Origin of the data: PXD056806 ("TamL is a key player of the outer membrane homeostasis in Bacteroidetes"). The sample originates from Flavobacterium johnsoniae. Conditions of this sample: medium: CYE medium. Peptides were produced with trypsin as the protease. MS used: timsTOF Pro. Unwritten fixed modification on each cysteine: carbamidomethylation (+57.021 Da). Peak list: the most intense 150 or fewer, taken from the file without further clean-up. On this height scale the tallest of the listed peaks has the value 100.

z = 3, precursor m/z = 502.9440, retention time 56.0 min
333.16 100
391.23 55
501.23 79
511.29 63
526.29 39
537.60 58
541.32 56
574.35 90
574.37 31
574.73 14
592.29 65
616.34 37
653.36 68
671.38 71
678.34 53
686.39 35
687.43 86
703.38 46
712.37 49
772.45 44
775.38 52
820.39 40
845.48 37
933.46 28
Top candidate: TTGM[Oxidation]KGDIISLNLK (90%)
Formula: C64H115N17O22S | Calculated monoisotopic mass: 1505.8123 Da | Error: -1.4 ppm | Bonds covered: 3 of 13 | Neutral mass: 1505.810 Da | Stretches of unproven order: T2-I8, S10-K14
Peak annotations: y5 = 574.35, y6 = 687.43, y13²⁺ = 703.38, b8 = 820.39, b9 = 933.46, y13-CH4SO²⁺ = 671.38, GM[Oxidation]K internal = 333.16